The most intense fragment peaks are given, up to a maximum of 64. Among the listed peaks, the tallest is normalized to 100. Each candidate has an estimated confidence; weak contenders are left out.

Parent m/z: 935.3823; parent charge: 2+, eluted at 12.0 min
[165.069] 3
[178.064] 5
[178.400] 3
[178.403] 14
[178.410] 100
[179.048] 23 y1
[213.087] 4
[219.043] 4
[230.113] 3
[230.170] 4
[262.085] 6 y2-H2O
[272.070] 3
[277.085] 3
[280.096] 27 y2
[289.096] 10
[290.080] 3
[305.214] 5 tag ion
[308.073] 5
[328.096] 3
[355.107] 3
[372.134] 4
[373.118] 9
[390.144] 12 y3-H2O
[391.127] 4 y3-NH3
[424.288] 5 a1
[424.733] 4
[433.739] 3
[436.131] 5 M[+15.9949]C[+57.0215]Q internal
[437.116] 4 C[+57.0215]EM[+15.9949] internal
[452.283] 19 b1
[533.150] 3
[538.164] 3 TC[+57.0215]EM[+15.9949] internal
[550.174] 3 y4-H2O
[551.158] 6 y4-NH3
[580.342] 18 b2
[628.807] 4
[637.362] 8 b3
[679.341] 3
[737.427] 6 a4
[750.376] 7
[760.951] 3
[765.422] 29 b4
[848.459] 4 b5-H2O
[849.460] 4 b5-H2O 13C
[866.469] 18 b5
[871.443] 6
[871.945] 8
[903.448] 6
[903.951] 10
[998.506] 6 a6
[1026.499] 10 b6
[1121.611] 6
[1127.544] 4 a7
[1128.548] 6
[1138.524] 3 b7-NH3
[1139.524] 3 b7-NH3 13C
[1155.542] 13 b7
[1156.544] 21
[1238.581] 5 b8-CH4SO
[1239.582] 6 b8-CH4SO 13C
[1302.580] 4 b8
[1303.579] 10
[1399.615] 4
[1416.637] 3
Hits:
1) [+304.2071]-FQGQTC[+57.0215]EM[+15.9949]C[+57.0215]QTC[+57.0215] - very high
Chemical formula: C67[13C]7H117N19[15N]2O27S4
Explained intensity: 48%
Source protein: Integrin beta-1 (ITGB1, P05556)
Peptide ends: one end was not made by the enzyme
Residues whose order the peaks leave open: C9-Q10

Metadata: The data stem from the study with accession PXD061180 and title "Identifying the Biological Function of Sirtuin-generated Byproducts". Source species: Homo sapiens. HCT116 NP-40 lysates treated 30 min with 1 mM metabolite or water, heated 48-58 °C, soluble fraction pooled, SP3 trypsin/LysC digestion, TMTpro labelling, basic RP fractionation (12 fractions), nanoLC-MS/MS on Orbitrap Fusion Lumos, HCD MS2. Experimental condition: strain: HCT116; material: cell lysate; extract: soluble fraction after 48-58 °C heat gradient; multiplexed treatments: water control, O-acetyl-ADP-ribose, ADP-ribose, nicotinamide, NAD, AMP (1 mM each). Protease for the digest: trypsin. Acquisition: HCD on Orbitrap Fusion Lumos.